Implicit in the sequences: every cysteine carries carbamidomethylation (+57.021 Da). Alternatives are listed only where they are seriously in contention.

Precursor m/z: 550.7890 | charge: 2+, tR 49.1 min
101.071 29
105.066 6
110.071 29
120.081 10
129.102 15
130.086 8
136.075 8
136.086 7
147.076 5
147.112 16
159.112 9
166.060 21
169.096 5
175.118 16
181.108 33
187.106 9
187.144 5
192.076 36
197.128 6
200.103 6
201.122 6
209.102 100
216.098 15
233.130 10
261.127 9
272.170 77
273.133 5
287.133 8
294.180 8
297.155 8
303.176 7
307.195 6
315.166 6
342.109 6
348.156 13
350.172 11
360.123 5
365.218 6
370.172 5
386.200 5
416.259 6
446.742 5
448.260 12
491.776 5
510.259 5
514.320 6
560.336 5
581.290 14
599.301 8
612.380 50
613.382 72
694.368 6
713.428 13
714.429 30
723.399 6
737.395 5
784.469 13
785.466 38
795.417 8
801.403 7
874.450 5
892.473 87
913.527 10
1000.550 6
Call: AHPTLSEAFK (confident, 99%)
Explained intensity: 36%
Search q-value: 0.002
From protein: Dihydrolipoyl dehydrogenase (LPD1, Q59RQ6)
Location: 469-478
Neutral mass: 1099.563 Da
Cleavage: one end was not made by the enzyme
Residues whose order the peaks leave open: A1-H2, S6-E7
Interpreted peaks:
101.071 29 none
105.066 6 none
110.071 29 immonium H
120.081 10 immonium F
129.102 15 y1-18
130.086 8 y1-17
136.075 8 none
136.086 7 none
147.076 5 none
147.112 16 y1
159.112 9 none
166.060 21 none
169.096 5 none
175.118 16 none
181.108 33 a2
187.106 9 none
187.144 5 none
192.076 36 none
197.128 6 none
200.103 6 none
201.122 6 none
209.102 100 b2
216.098 15 none
233.130 10 none
261.127 9 none
272.170 77 none
273.133 5 none
287.133 8 none
294.180 8 y2
297.155 8 none
303.176 7 none
307.195 6 none
315.166 6 none
342.109 6 none
348.156 13 EAF internal
350.172 11 none
360.123 5 none
365.218 6 y3
370.172 5 none
386.200 5 none
416.259 6 none
446.742 5 y8(2+)
448.260 12 none
491.776 5 none
510.259 5 none
514.320 6 none
560.336 5 none
581.290 14 y5
599.301 8 PTLSEA internal
612.380 50 none
613.382 72 none
694.368 6 y6
713.428 13 none
714.429 30 none
723.399 6 none
737.395 5 none
784.469 13 none
785.466 38 none
795.417 8 y7
801.403 7 none
874.450 5 none
892.473 87 y8
913.527 10 none
1000.550 6 none

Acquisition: Digest: trypsin. Fragmentation by HCD.